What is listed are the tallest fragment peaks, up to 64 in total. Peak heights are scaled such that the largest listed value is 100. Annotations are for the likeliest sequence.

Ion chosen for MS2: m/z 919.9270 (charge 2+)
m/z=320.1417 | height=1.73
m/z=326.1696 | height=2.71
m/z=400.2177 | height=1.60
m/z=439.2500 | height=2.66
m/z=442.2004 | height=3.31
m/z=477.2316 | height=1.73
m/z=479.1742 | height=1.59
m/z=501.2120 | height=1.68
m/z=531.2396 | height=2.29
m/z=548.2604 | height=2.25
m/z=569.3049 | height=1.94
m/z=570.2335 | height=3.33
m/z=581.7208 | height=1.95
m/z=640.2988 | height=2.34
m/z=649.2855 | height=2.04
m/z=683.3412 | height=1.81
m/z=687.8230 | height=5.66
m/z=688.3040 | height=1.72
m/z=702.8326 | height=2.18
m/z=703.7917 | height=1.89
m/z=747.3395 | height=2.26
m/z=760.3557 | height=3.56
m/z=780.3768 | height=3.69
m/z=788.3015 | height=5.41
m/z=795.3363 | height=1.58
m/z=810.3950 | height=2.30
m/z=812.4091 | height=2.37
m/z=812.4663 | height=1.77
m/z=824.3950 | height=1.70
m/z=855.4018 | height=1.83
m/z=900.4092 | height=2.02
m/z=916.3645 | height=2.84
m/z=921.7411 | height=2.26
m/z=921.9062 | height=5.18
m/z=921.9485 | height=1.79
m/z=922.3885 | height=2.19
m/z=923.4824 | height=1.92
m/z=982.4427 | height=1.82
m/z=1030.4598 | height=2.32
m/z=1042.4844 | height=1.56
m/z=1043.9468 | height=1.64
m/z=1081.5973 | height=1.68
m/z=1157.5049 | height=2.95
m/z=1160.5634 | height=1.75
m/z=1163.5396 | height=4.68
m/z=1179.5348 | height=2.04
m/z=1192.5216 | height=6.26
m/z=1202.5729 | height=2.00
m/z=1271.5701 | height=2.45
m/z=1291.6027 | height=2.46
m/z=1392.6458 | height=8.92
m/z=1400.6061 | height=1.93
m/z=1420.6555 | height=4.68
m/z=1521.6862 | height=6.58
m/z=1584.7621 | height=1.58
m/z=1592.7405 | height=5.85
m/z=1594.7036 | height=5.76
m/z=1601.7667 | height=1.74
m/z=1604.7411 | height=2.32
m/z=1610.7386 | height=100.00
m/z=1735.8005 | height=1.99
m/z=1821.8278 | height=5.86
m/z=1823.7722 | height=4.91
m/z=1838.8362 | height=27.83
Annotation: no ion series assigned
Interpretation: unknown

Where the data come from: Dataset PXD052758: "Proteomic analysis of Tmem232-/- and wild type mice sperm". Origin (species): Mus musculus. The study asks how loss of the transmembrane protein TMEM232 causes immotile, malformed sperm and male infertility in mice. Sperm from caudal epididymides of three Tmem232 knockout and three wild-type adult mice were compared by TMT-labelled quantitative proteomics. The sample was digested using trypsin. Spectra were acquired on timsTOF Pro. Fragment m/z values are singly charged equivalents where a charge could be assigned, and as recorded otherwise.